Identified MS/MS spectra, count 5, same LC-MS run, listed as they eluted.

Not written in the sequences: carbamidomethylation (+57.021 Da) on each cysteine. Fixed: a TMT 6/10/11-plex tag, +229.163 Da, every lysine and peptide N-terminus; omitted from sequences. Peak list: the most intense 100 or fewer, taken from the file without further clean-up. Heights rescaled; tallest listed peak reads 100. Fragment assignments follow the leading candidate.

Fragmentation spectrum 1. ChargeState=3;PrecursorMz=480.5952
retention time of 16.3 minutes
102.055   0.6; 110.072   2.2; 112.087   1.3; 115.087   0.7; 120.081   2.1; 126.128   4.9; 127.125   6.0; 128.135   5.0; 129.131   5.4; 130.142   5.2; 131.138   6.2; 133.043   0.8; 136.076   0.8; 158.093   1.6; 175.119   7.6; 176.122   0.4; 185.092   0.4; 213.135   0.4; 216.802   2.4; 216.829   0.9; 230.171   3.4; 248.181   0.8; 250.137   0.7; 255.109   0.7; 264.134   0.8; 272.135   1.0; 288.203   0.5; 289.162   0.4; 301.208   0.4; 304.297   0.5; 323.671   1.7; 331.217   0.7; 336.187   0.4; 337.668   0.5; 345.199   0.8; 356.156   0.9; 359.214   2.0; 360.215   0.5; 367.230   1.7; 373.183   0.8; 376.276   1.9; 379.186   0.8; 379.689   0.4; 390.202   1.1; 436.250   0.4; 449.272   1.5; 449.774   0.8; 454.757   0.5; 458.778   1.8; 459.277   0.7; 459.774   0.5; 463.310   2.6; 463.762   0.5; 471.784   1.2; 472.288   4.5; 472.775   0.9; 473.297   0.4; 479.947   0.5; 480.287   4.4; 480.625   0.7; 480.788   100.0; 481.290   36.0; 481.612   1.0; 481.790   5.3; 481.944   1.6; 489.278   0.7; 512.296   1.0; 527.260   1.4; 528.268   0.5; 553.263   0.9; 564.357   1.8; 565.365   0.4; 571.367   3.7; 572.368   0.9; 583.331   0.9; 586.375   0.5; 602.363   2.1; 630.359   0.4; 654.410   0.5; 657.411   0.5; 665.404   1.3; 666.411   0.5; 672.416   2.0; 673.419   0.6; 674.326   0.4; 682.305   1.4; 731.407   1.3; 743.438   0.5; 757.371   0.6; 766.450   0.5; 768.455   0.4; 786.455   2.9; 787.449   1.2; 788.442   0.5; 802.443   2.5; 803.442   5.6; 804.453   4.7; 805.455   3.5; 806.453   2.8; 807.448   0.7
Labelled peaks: 131.14 is tag reporter, 127.13 is tag reporter, 129.13 is tag reporter, 130.14 is tag reporter, 128.14 is tag reporter, 126.13 is tag reporter, 230.17 is intact tag, 463.31 is y2, 110.07 is immonium H, 120.08 is immonium F, 376.28 is y1, 564.36 is y3, 367.23 is b1, 527.26 is b2, 665.40 is y4, 379.19 is b4-H2O++, 264.13 is b2++, 133.04 is immonium C(cam), 757.37 is b4-H2O, 337.67 is b3++, 666.41 is y4 isotope, 766.45 is y5, 528.27 is b2 isotope, 674.33 is b3, 565.37 is y3 isotope, 379.69 is b4-H2O++ isotope
Call: HCFTTTSK, probability 99%
Taxon: Rattus norvegicus

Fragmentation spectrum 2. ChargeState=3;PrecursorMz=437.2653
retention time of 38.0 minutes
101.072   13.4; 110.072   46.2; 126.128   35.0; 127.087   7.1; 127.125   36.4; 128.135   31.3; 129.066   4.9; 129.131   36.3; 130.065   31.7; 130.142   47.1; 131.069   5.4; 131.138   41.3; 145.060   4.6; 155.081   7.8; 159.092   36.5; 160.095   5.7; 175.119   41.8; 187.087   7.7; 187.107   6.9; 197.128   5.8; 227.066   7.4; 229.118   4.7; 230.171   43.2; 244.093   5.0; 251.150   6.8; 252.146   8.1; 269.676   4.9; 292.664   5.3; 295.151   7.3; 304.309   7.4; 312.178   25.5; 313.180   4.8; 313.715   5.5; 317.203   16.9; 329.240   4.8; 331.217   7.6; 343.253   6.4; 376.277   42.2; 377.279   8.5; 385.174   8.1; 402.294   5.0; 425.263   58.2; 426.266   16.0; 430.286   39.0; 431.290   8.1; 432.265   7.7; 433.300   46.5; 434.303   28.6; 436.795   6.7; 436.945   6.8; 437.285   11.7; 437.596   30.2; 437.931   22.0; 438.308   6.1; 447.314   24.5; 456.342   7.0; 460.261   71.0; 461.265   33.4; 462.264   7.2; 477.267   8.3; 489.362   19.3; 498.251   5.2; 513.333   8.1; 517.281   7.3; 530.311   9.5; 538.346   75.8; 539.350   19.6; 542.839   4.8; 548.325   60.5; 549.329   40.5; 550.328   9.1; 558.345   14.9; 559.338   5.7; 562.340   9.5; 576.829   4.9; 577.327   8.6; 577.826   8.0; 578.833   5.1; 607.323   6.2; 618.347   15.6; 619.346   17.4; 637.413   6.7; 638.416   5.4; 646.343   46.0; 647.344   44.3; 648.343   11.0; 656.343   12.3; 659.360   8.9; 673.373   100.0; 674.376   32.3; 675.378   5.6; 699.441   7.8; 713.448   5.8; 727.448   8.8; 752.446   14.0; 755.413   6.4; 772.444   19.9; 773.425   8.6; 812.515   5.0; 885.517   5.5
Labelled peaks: 673.37 is b4, 538.35 is y4, 425.26 is y3, 130.14 is tag reporter, 110.07 is immonium H, 230.17 is intact tag, 175.12 is y1, 131.14 is tag reporter, 430.29 is b2, 127.13 is tag reporter, 129.13 is tag reporter, 126.13 is tag reporter, 674.38 is b4 isotope, 128.14 is tag reporter, 312.18 is y2, 772.44 is b5, 539.35 is y4 isotope, 317.20 is b1, 426.27 is y3 isotope, 558.35 is b3, 752.45 is y6, 101.07 is immonium Q, 656.34 is b4-NH3, 431.29 is b2 isotope, 295.15 is y2-NH3, 637.41 is y5, 755.41 is b5-NH3, 559.34 is b8-H2O++, 675.38 is b4 2nd isotope, 885.52 is b6, 638.42 is y5 isotope, 402.29 is a2, 269.68 is y4++, 313.18 is y2 isotope
Call: SLQDVLLHR, probability 99%
Taxon: Rattus norvegicus

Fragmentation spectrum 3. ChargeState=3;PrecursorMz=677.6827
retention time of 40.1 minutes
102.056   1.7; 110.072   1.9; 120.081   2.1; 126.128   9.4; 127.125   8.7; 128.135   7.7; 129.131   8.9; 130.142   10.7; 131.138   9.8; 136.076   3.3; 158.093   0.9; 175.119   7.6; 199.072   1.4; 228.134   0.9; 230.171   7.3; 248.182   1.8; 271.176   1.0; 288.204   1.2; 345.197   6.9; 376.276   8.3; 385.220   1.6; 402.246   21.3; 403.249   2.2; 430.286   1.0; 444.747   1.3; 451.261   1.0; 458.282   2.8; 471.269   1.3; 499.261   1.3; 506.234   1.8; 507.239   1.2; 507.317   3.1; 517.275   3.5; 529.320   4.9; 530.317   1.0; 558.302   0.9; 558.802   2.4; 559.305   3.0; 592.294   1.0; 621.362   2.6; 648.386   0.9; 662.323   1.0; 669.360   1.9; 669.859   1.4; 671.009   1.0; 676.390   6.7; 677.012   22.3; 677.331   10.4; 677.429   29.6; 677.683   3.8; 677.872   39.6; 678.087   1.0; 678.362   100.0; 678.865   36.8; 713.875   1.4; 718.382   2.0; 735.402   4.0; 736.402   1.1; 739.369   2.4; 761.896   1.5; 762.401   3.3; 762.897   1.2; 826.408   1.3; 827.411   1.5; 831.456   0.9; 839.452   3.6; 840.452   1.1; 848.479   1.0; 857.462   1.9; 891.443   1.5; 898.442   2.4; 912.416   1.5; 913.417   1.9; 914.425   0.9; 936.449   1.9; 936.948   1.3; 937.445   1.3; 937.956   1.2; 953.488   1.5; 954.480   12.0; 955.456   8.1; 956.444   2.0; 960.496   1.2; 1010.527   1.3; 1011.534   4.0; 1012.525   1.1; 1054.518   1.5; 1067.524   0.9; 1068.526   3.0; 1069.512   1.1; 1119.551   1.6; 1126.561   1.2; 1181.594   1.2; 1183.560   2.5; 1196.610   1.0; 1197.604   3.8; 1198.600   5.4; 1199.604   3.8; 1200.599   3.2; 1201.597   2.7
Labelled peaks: 130.14 is tag reporter, 131.14 is tag reporter, 126.13 is tag reporter, 129.13 is tag reporter, 127.13 is tag reporter, 376.28 is y1, 955.46 is b6, 128.14 is tag reporter, 230.17 is intact tag, 735.40 is y4, 677.68 is parent+++, 762.40 is b5-CH4SO, 507.32 is y2, 621.36 is y3, 1183.56 is b8, 739.37 is b4, 120.08 is immonium F, 718.38 is y4-NH3, 102.06 is immonium E, 1119.55 is b8-CH4SO, 1054.52 is b7, 891.44 is b6-CH4SO, 826.41 is b5, 960.50 is y6-NH3, 736.40 is y4 isotope, 592.29 is b3, 848.48 is y5, 831.46 is y5-NH3
Call: M[Oxidation]QSFSEVELNNMK, probability 99%
Taxon: Rattus norvegicus

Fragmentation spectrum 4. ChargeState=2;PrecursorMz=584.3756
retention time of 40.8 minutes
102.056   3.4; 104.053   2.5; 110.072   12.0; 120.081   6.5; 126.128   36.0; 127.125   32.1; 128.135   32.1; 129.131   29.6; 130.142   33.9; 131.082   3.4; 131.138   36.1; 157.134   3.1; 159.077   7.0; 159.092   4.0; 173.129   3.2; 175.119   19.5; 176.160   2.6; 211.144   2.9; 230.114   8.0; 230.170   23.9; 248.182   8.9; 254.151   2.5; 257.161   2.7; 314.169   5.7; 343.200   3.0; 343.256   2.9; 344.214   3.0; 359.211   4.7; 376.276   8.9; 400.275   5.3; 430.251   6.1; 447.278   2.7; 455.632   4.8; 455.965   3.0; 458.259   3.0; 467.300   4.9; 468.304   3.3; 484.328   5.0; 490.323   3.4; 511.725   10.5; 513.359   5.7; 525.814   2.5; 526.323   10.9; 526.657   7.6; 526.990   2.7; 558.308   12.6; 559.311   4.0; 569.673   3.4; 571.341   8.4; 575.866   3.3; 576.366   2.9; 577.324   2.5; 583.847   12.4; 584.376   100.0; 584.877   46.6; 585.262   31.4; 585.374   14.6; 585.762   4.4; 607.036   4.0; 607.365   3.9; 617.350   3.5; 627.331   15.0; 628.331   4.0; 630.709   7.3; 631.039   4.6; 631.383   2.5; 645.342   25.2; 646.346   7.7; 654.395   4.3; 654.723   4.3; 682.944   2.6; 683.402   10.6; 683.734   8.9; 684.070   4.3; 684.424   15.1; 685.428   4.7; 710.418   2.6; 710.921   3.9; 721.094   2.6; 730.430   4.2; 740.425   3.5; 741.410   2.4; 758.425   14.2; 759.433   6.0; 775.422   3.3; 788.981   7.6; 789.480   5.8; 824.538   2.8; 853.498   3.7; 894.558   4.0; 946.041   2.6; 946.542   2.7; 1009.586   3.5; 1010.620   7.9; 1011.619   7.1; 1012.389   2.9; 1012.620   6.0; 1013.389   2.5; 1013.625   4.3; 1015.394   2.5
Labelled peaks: 584.38 is parent++, 584.88 is parent++ isotope, 131.14 is tag reporter, 126.13 is tag reporter, 130.14 is tag reporter, 127.13 is tag reporter, 128.14 is tag reporter, 129.13 is tag reporter, 230.17 is intact tag, 175.12 is y1, 684.42 is b4, 585.37 is parent++ 2nd isotope, 571.34 is b3, 484.33 is y4, 467.30 is y4-NH3, 685.43 is b4 isotope, 894.56 is b6, 575.87 is parent-NH3++, 468.30 is y4-NH3 isotope, 344.21 is b1, 458.26 is b2, 576.37 is parent-NH3++ isotope, 824.54 is y7, 257.16 is y2-NH3
Call: NNLIPIVR, probability 99%
Taxon: Rattus norvegicus

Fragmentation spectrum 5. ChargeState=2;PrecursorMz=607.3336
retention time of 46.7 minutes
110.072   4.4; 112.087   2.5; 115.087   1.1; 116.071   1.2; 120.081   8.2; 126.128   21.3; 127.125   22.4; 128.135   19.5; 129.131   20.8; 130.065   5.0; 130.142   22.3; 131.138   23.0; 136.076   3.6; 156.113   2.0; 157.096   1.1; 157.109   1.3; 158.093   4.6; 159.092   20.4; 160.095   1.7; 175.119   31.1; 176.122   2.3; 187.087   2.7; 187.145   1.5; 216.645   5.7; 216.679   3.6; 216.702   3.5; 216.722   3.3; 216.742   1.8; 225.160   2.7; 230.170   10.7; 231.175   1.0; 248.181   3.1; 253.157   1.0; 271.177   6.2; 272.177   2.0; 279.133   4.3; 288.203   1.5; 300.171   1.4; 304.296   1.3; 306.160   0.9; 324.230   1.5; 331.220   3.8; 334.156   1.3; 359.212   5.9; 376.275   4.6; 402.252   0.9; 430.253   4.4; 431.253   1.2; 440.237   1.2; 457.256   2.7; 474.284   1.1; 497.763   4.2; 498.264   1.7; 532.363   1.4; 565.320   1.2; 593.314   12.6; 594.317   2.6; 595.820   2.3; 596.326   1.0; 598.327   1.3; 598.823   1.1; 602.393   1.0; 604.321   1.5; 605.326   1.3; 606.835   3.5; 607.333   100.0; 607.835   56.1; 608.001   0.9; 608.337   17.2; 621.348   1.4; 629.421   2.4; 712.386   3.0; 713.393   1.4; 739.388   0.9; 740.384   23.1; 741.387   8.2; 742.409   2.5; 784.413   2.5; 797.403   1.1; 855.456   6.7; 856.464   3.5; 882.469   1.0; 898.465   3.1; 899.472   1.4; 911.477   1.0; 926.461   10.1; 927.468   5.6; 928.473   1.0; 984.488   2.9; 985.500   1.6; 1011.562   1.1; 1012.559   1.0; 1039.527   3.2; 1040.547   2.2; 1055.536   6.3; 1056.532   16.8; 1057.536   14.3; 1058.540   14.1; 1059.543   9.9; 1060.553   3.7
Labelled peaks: 607.33 is parent++, 607.84 is parent++ isotope, 175.12 is y1, 740.38 is b4, 131.14 is tag reporter, 127.13 is tag reporter, 130.14 is tag reporter, 126.13 is tag reporter, 129.13 is tag reporter, 159.09 is immonium W, 128.14 is tag reporter, 608.34 is parent++ 2nd isotope, 593.31 is b3, 230.17 is intact tag, 926.46 is b5, 741.39 is b4 isotope, 120.08 is immonium F, 855.46 is y6, 271.18 is y2-NH3, 359.21 is b1, 927.47 is b5 isotope, 158.09 is y1-NH3, 430.25 is b2, 331.22 is a1, 136.08 is immonium Y, 856.46 is y6 isotope, 898.47 is a5, 712.39 is a4, 457.26 is y3-NH3, 594.32 is b3 isotope, 112.09 is immonium R-NH3, 784.41 is y5, 176.12 is y1 isotope, 272.18 is int(WL-CO), 160.10 is immonium W isotope, 288.20 is y2, 604.32 is y4-NH3, 713.39 is a4 isotope, 300.17 is int(WL), 899.47 is a5 isotope, 621.35 is y4, 157.11 is y1-H2O, 598.33 is parent-H2O++, 334.16 is int(FW), 431.25 is b2 isotope, 565.32 is a3, 598.82 is parent-H2O++ isotope, 474.28 is y3, 928.47 is b5 2nd isotope, 231.18 is intact tag isotope, 402.25 is a2, 306.16 is int(FW-CO)
Call: EAYFWLR, probability 99%
Taxon: Rattus norvegicus

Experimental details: Organism of origin: Rattus norvegicus. The protein sample was treated with trypsin for digestion. Fragmentation by HCD; spectra measured on Q Exactive HF.